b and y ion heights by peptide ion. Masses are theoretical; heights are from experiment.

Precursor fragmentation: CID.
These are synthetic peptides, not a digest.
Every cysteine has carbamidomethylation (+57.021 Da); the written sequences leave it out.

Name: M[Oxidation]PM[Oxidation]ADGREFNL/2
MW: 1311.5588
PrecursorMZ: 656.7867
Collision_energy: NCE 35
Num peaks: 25
245.095 20 b(2)
246.145 17 y(2)
339.682 1 y(5)^2
368.193 1 y(6)^2
392.131 10 b(3)
393.213 7 y(3)
396.162 2 b(7)^2
460.684 8 b(8)^2
461.225 2 y(8)^2
463.168 12 b(4)
522.256 5 y(4)
534.743 52 y(9)^2
578.195 22 b(5)
583.269 61 y(10)^2
591.239 100 b(10)^2
678.357 3 y(5)
735.378 61 y(6)
791.317 9 b(7)
850.405 49 y(7)
920.360 13 b(8)
921.442 67 y(8)
1067.428 26 b(9)
1068.478 47 y(9)
1165.531 12 y(10)
1181.471 1 b(10)

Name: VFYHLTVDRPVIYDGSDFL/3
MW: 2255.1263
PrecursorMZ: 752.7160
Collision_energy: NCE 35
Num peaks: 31
247.144 1 b(2)
279.170 19 y(2)
394.197 3 y(3)
410.207 1 b(3)
481.229 1 y(4)
488.250 1 b(8)^2
538.251 7 y(5)
547.266 1 b(4)
566.301 10 b(9)^2
614.827 2 b(10)^2
641.327 1 y(11)^2
653.278 11 y(6)
660.350 78 b(5)
664.362 33 b(11)^2
720.904 100 b(12)^2
748.375 1 y(13)^2
761.398 1 b(6)
802.435 73 b(13)^2
816.341 17 y(7)
860.466 44 b(7)
929.425 7 y(8)
975.493 3 b(8)
1005.502 3 y(17)^2
1028.494 1 y(9)
1079.036 1 y(18)^2
1125.546 1 y(10)
1131.595 2 b(9)
1281.647 1 y(11)
1327.716 1 b(11)
1440.800 2 b(12)
1603.863 1 b(13)

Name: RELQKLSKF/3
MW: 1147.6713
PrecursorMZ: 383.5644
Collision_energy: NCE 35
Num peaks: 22
147.594 1 y(2)^2
166.086 77 y(1)
191.110 1 y(3)^2
200.121 1 b(3)^2
247.652 14 y(4)^2
264.150 2 b(4)^2
286.151 21 b(2)
294.181 6 y(2)
311.700 11 y(5)^2
328.198 6 b(5)^2
375.729 26 y(6)^2
399.235 26 b(3)
428.256 10 b(7)^2
432.271 4 y(7)^2
492.303 100 b(8)^2
494.297 43 y(4)
527.294 40 b(4)
622.392 18 y(5)
655.389 15 b(5)
750.451 2 y(6)
768.473 5 b(6)
855.505 3 b(7)

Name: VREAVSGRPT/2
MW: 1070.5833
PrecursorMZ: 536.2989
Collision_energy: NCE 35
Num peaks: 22
217.118 12 y(2)
256.177 8 b(2)
259.140 1 y(5)^2
278.166 1 b(5)^2
344.193 1 y(7)^2
350.193 1 b(7)^2
373.219 1 y(3)
385.219 4 b(3)
408.714 1 y(8)^2
428.243 100 b(8)^2
430.241 5 y(4)
456.257 4 b(4)
476.770 11 b(9)^2
486.765 14 y(9)^2
517.273 15 y(5)
555.325 8 b(5)
616.341 6 y(6)
642.357 5 b(6)
687.378 13 y(7)
699.378 7 b(7)
816.421 23 y(8)
855.480 2 b(8)

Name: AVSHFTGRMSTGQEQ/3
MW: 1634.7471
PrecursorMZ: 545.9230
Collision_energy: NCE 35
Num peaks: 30
171.113 1 b(2)
198.106 1 b(4)^2
258.145 7 b(3)
271.640 1 b(5)^2
276.119 4 y(2)
322.164 1 b(6)^2
350.674 1 b(7)^2
395.204 1 b(4)
404.178 1 y(3)
428.725 2 b(8)^2
461.199 2 y(4)
494.245 2 b(9)^2
497.225 11 y(9)^2
537.761 14 b(10)^2
562.247 1 y(5)
588.285 5 b(11)^2
616.796 4 b(12)^2
621.283 1 y(11)^2
643.320 1 b(6)
649.279 1 y(6)
680.825 49 b(13)^2
700.341 1 b(7)
733.328 2 y(13)^2
745.346 100 b(14)^2
780.319 1 y(7)
856.442 1 b(8)
936.420 1 y(8)
987.483 1 b(9)
993.442 1 y(9)
1074.515 1 b(10)

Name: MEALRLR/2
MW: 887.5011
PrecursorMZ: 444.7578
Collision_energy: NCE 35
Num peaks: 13
175.119 13 y(1)
261.090 14 b(2)
279.198 2 y(4)^2
288.203 8 y(2)
301.160 1 b(5)^2
314.716 100 y(5)^2
332.127 9 b(3)
379.238 6 y(6)^2
557.388 4 y(4)
601.313 11 b(5)
628.425 9 y(5)
714.397 14 b(6)
757.468 2 y(6)

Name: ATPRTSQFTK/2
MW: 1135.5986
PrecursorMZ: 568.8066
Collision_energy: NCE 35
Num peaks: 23
173.092 2 b(2)
248.160 15 y(2)
270.145 1 b(3)
356.187 1 y(6)^2
371.696 1 b(7)^2
395.229 18 y(3)
426.246 4 b(4)
434.238 1 y(7)^2
445.230 6 b(8)^2
482.764 100 y(8)^2
495.754 7 b(9)^2
523.287 1 y(4)
527.294 4 b(5)
533.288 5 y(9)^2
610.320 2 y(5)
614.326 3 b(6)
711.367 6 y(6)
742.384 19 b(7)
867.468 2 y(7)
889.453 36 b(8)
964.521 20 y(8)
990.500 35 b(9)
1065.569 1 y(9)

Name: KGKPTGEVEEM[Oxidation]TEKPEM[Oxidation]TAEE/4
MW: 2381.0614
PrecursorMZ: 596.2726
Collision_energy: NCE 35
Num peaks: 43
186.124 1 b(2)
266.489 1 b(8)^3
277.103 88 y(2)
285.174 2 b(6)^2
309.503 1 b(9)^3
314.219 3 b(3)
348.140 13 y(3)
399.229 14 b(8)^2
401.529 8 b(11)^3
435.211 9 b(12)^3
449.188 27 y(4)
463.751 20 b(9)^2
512.319 6 b(5)
520.924 29 b(14)^3
553.275 23 b(15)^3
569.341 21 b(6)
590.756 10 y(10)^2
601.790 23 b(11)^2
645.301 100 b(17)^3
652.314 10 b(12)^2
664.273 17 y(11)^2
698.383 18 b(7)
716.835 69 b(13)^2
728.795 10 y(12)^2
732.989 4 y(19)^3
751.996 29 y(20)^3
780.882 13 b(14)^2
797.452 15 b(8)
822.319 27 y(7)
829.409 38 b(15)^2
842.850 3 y(14)^2
893.930 3 b(16)^2
907.371 1 y(15)^2
926.494 2 b(9)
950.414 8 y(8)
967.448 2 b(17)^2
986.406 4 y(17)^2
1017.972 3 b(18)^2
1053.490 8 b(19)^2
1055.537 1 b(10)
1079.456 2 y(9)
1180.504 4 y(10)
1432.662 1 b(13)

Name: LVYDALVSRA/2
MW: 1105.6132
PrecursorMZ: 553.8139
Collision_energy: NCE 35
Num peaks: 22
213.160 16 b(2)
246.156 8 y(2)
273.174 1 y(5)^2
308.692 1 y(6)^2
333.188 32 y(3)
366.206 1 y(7)^2
376.223 5 b(3)
432.257 32 y(4)
447.738 11 y(8)^2
491.250 8 b(4)
497.272 1 y(9)^2
509.290 100 b(9)^2
545.341 23 y(5)
562.287 4 b(5)
616.378 11 y(6)
675.371 23 b(6)
731.405 14 y(7)
774.440 26 b(7)
861.472 7 b(8)
894.468 73 y(8)
993.536 1 y(9)
1017.573 1 b(9)

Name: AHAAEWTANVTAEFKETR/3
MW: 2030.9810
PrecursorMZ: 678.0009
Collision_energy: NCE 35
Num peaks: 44
203.108 1 y(3)^2
209.103 8 b(2)
267.156 1 y(4)^2
276.167 7 y(2)
280.140 7 b(3)
333.653 1 b(6)^2
340.690 3 y(5)^2
351.178 3 b(4)
384.177 4 b(7)^2
405.209 5 y(3)
405.211 5 y(6)^2
476.717 4 b(9)^2
480.220 7 b(5)
491.254 5 y(8)^2
526.251 8 b(10)^2
533.304 7 y(4)
540.788 6 y(9)^2
576.775 11 b(11)^2
597.809 9 y(10)^2
612.294 19 b(12)^2
633.328 36 y(11)^2
666.299 62 b(6)
680.373 1 y(5)
683.852 6 y(12)^2
750.349 7 b(14)^2
767.347 10 b(7)
809.415 11 y(6)
814.397 8 b(15)^2
838.384 12 b(8)
841.413 17 y(14)^2
876.931 52 y(15)^2
878.918 22 b(16)^2
880.452 13 y(7)
912.450 100 y(16)^2
929.442 4 b(17)^2
952.427 8 b(9)
981.500 11 y(8)
1051.496 5 b(10)
1080.568 3 y(9)
1152.543 4 b(11)
1194.611 1 y(10)
1223.580 1 b(12)
1265.648 1 y(11)
1352.623 1 b(13)

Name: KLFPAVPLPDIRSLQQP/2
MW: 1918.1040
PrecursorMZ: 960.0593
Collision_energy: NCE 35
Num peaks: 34
372.188 1 y(3)
389.255 4 b(3)
482.305 4 b(9)^2
485.272 4 y(4)
486.307 9 b(4)
527.288 4 y(9)^2
557.345 10 b(5)
572.304 5 y(5)
596.360 5 b(11)^2
632.356 8 y(11)^2
656.413 34 b(6)
674.411 3 b(12)^2
717.409 2 y(13)^2
728.405 11 y(6)
753.466 10 b(7)
774.469 4 b(14)^2
838.498 12 b(15)^2
839.470 17 y(15)^2
841.489 46 y(7)
866.550 16 b(8)
902.528 80 b(16)^2
963.603 1 b(9)
1053.569 12 y(9)
1078.630 25 b(10)
1166.653 7 y(10)
1191.714 3 b(11)
1263.706 100 y(11)
1362.774 4 y(12)
1433.811 8 y(13)
1434.847 1 b(13)
1530.864 21 y(14)
1547.931 2 b(14)
1675.989 5 b(15)
1804.048 2 b(16)